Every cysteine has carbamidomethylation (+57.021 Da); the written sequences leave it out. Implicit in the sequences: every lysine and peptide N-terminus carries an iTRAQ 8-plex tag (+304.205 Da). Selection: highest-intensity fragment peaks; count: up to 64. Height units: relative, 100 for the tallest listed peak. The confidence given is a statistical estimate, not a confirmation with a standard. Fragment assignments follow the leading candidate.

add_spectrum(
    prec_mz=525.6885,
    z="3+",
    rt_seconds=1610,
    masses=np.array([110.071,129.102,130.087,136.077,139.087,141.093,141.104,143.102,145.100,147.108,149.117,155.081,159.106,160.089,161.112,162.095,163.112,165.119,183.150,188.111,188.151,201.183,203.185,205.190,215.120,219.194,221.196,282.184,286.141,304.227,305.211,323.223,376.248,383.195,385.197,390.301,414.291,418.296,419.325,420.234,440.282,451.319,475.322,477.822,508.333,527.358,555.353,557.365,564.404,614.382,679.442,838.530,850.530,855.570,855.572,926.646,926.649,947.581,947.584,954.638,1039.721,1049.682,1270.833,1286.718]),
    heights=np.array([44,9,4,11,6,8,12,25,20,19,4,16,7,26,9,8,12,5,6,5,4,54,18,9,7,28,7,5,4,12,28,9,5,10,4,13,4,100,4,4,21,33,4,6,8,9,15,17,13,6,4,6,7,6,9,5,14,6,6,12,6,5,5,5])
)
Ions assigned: 508.333 = y2, 418.296 = b1, 855.572 = b5, 954.638 = b6, 477.822 = b6++, 557.365 = b2-NH3, 390.301 = a1, 926.646 = a6, 305.211 = cleaved tag
Best match: LRPIAVIKG
Estimated probability: 0.95
Error: -3.6 ppm
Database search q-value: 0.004
From protein: RNA-splicing ligase RtcB homolog (Rtcb, Q99LF4)
Taxon: Mus musculus
Residues whose order the peaks leave open: R2-A5, K8-G9

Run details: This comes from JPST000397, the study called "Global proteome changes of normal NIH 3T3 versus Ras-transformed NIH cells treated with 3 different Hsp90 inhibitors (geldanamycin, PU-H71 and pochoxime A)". The sample under study is from Mus musculus. Experimental condition: material: cultured fibroblast cells; time: 24 h treatment; medium: DMEM with 10% fetal bovine serum; mixed in run: normal NIH-3T3 and Ras-transformed NIH-3T3 cells treated with vehicle (DMSO), geldanamycin, PU-H71 or pochoxime A. Cleaved with trypsin. Spectra from TripleTOF 5600.